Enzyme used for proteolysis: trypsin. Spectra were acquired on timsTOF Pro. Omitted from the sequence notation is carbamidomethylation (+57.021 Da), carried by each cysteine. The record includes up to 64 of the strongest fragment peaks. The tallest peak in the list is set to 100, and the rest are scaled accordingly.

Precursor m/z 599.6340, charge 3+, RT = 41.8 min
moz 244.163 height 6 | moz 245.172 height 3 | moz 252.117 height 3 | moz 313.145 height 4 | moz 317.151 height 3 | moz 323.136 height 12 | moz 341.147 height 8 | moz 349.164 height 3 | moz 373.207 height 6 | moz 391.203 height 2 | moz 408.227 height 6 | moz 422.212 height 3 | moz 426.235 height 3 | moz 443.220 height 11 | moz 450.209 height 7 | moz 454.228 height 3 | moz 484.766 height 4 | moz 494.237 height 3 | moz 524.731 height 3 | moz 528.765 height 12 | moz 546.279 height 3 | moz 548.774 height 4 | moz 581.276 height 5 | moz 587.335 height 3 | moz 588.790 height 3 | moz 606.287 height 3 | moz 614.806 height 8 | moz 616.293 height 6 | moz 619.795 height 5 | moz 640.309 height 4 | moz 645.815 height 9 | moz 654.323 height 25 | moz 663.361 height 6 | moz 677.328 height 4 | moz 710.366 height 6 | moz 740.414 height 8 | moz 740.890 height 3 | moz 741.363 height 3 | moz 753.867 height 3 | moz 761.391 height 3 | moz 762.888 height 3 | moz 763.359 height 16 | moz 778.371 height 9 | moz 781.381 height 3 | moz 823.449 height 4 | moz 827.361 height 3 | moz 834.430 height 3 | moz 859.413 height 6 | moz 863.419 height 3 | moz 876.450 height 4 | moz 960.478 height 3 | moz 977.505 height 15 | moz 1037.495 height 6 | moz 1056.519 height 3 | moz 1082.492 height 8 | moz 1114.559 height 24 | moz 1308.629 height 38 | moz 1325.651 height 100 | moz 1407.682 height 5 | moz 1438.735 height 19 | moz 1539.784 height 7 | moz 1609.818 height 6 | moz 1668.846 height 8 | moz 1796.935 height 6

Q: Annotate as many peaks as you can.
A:
* 244.163 = y2
* 373.207 = y3
* 616.293 = y5
* 763.359 = y6
* 876.450 = y7
* 977.505 = y8
* 1114.559 = y9
* 614.806 = y10^2+
* 1325.651 = y11
* 1438.735 = y12
* 1539.784 = y13
* 834.430 = y15^2+
* 859.413 = y7-17
* 960.478 = y8-17
* 548.774 = y9-18^2+
* 606.287 = y10-17^2+
* 1308.629 = y11-17
* 654.323 = y11-18^2+
* 761.391 = y13-18^2+
* 341.147 = b4-18
* 454.228 = b5-18
* 349.164 = int(PNH)
* 426.235 = int(TLPN)
* 450.209 = int(PNHT)
* 710.366 = int(PNHTLF)

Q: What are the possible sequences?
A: EGATLPNHTLFENEPK (0.99)

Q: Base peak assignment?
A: mz=1325.651; ion=y11; description=the last 11 residues (PNHTLFENEPK), charge 1+

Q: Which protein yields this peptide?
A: Peroxiredoxin-5 (EDS130_LOCUS997, A0A814EAL1, Adineta ricciae), residues 35 to 50; number of other genes with the same peptide: 1.